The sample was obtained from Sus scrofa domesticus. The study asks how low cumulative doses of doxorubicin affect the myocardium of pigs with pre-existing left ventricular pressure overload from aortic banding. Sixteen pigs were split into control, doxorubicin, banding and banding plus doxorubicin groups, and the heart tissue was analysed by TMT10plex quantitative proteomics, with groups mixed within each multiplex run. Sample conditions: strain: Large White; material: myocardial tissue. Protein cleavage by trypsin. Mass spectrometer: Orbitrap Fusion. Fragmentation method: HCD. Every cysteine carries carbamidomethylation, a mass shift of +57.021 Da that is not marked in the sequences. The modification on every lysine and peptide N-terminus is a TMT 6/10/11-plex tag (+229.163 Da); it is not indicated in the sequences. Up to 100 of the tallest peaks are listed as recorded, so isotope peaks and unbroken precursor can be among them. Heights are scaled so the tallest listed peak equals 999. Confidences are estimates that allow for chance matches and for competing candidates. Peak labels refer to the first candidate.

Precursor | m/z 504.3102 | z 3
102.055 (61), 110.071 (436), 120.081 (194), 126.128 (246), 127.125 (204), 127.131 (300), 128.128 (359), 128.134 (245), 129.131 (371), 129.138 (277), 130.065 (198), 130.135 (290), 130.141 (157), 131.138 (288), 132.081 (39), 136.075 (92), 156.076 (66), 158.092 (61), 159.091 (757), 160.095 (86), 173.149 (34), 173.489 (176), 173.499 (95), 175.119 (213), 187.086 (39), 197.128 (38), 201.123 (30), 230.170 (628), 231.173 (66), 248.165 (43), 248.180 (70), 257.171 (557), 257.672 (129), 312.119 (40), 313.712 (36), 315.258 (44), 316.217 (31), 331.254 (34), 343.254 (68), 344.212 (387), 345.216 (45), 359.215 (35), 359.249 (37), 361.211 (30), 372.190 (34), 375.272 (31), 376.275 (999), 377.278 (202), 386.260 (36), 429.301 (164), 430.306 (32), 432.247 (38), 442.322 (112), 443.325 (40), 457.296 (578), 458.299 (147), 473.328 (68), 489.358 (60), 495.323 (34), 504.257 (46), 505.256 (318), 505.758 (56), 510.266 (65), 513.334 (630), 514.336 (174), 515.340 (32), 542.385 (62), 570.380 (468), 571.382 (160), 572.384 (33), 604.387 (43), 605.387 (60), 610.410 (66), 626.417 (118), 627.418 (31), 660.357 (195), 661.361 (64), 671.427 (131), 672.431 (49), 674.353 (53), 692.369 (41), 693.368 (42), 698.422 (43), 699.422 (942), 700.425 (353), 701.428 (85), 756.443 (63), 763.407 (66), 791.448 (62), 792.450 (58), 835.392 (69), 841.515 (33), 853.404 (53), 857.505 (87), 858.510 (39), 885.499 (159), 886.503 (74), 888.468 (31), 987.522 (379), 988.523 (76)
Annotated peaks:
m/z 102.055: immonium E
m/z 110.071: immonium H
m/z 126.128: reporter ion
m/z 127.125: reporter ion
m/z 127.131: reporter ion
m/z 128.128: reporter ion
m/z 128.134: reporter ion
m/z 129.131: reporter ion
m/z 129.138: reporter ion
m/z 130.135: reporter ion
m/z 130.141: reporter ion
m/z 131.138: reporter ion
m/z 159.091: immonium W
m/z 160.095: immonium W+i
m/z 230.170: tag ion
m/z 231.173: tag ion+i
m/z 257.171: y2^2
m/z 257.672: y2^2+i
m/z 313.712: y3^2
m/z 316.217: a1
m/z 344.212: b1
m/z 345.216: b1+i
m/z 359.249: y1-NH3
m/z 376.275: y1
m/z 377.278: y1+i
m/z 429.301: a2
m/z 430.306: a2+i
m/z 457.296: b2
m/z 458.299: b2+i
m/z 495.323: y2-H2O
m/z 513.334: y2
m/z 514.336: y2+i
m/z 515.340: y2+2i
m/z 542.385: a3
m/z 570.380: b3
m/z 571.382: b3+i
m/z 572.384: b3+2i
m/z 626.417: y3
m/z 627.418: y3+i
m/z 671.427: a4
m/z 672.431: a4+i
m/z 699.422: b4
m/z 700.425: b4+i
m/z 701.428: b4+2i
m/z 857.505: a5
m/z 858.510: a5+i
m/z 885.499: b5
m/z 886.503: b5+i
Sequences that fit:
  NLLEWLHK [99%]
Mods: only the fixed ones
Monoisotopic mass: 1509.9073 Da
Mass error: +1.0 ppm
Share of listed intensity explained: 74%
Cleavages seen: 7 of 7
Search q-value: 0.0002
Residues whose order the peaks leave open: none